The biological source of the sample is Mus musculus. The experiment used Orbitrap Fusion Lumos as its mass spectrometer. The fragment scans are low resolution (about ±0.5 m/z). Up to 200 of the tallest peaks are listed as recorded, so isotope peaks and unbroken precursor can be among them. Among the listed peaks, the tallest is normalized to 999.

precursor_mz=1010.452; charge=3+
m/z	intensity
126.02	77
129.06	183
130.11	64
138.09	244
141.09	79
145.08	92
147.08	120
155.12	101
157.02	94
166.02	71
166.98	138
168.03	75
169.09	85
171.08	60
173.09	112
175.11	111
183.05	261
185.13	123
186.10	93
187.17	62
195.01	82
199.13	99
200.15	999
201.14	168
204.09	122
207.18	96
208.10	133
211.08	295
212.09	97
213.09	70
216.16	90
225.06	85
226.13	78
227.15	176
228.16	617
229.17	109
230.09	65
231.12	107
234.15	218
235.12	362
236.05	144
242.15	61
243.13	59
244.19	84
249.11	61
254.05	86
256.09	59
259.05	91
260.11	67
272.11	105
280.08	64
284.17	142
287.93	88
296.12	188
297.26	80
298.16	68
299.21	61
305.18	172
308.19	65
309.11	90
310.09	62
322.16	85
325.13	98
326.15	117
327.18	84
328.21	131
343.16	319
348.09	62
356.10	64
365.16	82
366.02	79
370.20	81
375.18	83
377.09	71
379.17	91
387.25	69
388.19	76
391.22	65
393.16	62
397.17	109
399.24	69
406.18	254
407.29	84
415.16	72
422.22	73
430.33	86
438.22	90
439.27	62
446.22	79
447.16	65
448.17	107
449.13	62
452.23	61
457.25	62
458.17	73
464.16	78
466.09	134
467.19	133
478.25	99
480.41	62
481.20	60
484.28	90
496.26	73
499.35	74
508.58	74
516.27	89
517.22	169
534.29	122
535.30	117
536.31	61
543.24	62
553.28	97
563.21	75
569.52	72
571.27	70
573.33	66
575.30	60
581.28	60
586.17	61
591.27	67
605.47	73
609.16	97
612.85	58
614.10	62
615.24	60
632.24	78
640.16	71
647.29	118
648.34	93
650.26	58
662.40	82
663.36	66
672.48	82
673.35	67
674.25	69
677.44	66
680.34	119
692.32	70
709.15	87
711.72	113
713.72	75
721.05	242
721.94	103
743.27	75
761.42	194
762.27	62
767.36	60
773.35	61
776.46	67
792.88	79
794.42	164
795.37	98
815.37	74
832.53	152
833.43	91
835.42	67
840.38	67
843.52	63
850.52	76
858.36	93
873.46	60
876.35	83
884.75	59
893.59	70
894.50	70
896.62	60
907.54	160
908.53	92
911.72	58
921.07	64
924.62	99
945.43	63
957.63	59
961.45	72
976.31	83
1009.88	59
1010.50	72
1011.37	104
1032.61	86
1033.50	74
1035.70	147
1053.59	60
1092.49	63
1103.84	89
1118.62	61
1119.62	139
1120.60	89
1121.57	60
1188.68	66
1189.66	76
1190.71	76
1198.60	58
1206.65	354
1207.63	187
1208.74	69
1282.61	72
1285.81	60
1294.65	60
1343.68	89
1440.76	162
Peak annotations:
ion	m/z
y1-H2O	129.06
y1	147.08
a2	200.15
b2-NH3	211.08
y2-H2O	216.16
b2	228.16
y2	234.15
y3	305.18
b3-H2O	325.13
b3-NH3	326.15
b3	343.16
y4-H2O	388.19
y4	406.18
y4 iso1	407.29
y5-H2O	516.27
b5	517.22
y5	534.29
y6	647.29
y13(2+)	672.48
y14(2+)	721.05
b7	743.27
y7	761.42
y7 iso1	762.27
y8	832.53
y8 iso1	833.43
y10	1032.61
y11	1119.62
y11 iso1	1120.60
y12-NH3	1189.66
y12	1206.65
y12 iso1	1207.63
y13	1343.68
y14	1440.76
Best hit: NLDSSPETSSSMSS[Phospho]VPHSSSIANLQTASK [0.35] / NLDSSPETSSSMS[Phospho]SVPHSSSIANLQTASK [0.20] / NLDSS[Phospho]PETSSSMSSVPHSSSIANLQTASK [0.10] / NLDSSPETSSS[Phospho]MSSVPHSSSIANLQTASK [0.10] / something else [0.25]